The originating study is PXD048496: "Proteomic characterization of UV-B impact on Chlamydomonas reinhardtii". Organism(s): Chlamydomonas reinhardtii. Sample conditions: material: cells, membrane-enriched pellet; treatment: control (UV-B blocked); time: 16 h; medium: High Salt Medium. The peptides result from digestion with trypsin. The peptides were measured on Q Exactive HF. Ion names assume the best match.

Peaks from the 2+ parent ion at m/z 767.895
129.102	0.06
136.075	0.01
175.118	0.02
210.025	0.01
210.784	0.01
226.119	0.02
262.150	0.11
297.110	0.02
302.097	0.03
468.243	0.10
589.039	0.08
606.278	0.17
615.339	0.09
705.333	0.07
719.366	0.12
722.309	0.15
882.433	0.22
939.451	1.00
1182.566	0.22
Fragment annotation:
m/z 175.12: y1 +R
m/z 262.15: y2 +S
m/z 606.28: y5 +TQD
m/z 719.37: y6 +L
m/z 882.43: y7 +Y
m/z 939.45: y8 +G
m/z 1182.57: y10 +DK
m/z 468.24: b4
m/z 136.08: immonium Y
Peptide call: [Gln->pyro-Glu]-QLKDKGYLTQDSR - 0.99
Modifications: cyclisation to pyroglutamate on the N-terminus; Intensity explained: 79%; Bond coverage: 8 of 12; From protein: Small ribosomal subunit protein uS9c (rps9, O20029); Taxon: Chlamydomonas reinhardtii; Stretches of unproven order: Q1-K3, T9-D11